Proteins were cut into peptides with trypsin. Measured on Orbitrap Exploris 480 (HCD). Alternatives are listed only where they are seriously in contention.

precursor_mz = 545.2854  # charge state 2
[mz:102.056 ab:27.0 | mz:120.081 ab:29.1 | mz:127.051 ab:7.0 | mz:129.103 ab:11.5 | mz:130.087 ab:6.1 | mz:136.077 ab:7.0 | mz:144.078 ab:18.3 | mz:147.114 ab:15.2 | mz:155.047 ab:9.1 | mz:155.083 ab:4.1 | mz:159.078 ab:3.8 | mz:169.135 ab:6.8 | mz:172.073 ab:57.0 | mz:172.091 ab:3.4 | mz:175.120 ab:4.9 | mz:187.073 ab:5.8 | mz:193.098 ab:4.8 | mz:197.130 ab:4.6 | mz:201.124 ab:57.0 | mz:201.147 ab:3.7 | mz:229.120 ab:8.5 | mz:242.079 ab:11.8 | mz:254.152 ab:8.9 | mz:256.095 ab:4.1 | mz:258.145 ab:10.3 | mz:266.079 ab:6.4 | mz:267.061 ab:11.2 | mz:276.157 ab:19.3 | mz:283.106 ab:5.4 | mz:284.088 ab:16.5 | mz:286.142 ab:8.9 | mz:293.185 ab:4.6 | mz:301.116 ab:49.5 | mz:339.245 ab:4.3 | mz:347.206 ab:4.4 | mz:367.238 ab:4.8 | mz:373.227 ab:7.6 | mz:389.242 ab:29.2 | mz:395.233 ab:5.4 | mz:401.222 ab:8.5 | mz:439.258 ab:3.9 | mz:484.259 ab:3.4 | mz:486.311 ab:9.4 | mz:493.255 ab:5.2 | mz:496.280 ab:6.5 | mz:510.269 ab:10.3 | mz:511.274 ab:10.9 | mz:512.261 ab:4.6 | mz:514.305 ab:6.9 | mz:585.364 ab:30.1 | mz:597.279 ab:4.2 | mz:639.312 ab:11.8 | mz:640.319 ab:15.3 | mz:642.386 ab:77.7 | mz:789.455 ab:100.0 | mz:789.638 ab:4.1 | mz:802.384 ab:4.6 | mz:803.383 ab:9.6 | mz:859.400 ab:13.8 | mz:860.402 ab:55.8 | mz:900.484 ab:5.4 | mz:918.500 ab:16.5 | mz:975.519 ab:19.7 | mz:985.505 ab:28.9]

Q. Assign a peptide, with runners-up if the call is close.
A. NGEFGPVIEK (0.99)

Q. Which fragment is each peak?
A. 147.114 is y1 +K; 276.157 is y2 +E; 389.242 is y3 +I; 585.364 is y5 +PV; 293.185 is y5++; 642.386 is y6 +G; 789.455 is y7 +F; 395.233 is y7++; 918.500 is y8 +E; 975.519 is y9 +G; 172.073 is b2 +NG; 301.116 is b3 +E; 129.103 is y1-H2O; 130.087 is y1-NH3; 258.145 is y2-H2O; 900.484 is y8-H2O; 155.047 is b2-NH3; 283.106 is b3-H2O; 284.088 is b3-NH3; 144.078 is a2; 155.083 is int GP; 159.078 is int GE-CO; 169.135 is int PV-CO; 187.073 is int GE; 197.130 is int PV; 254.152 is int GPV; 367.238 is int GPVI; 401.222 is int FGPV; 439.258 is int PVIE; 102.056 is imm(E); 120.081 is imm(F)

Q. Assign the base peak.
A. The peak at m/z 789.455 is the ion y7, which here means the last 7 residues (FGPVIEK), charge 1+.